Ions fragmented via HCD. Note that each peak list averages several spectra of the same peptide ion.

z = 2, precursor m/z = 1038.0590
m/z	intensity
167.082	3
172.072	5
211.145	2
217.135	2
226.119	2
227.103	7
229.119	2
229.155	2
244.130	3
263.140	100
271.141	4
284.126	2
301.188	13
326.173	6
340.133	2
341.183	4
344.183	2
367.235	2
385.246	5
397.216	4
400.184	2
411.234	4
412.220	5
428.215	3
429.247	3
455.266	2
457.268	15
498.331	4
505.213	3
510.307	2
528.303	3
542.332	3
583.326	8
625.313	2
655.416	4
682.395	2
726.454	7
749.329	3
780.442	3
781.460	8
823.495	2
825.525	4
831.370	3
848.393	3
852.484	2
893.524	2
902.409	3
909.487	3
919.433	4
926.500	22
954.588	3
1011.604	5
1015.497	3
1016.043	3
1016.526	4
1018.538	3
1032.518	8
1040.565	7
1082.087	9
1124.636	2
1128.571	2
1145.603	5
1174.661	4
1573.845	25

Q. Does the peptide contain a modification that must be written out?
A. No modification to report.

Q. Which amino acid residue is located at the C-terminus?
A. Lysine, symbol K.

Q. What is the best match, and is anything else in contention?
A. MGKGKGNVEYWVALIQPGK
Confidence: 0.99

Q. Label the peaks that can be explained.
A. 301.188 is y3 | 411.234 is y4-H2O | 412.220 is y4-NH3 | 429.247 is y4 | 542.332 is y5 | 655.416 is y6 | 726.454 is y7 | 825.525 is y8 | 1011.604 is y9 | 1174.661 is y10 | 1573.845 is y14

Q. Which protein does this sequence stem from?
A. Large ribosomal subunit protein uL16 (rplP, P0ADY7), residues 82 to 100.

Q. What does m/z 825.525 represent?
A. The peak at m/z 825.525 is assigned to y8, which represents the last 8 residues (VALIQPGK), charge 1+.

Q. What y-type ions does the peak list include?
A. y3, y4, y5, y6, y7, y8, y9, y10 and y14.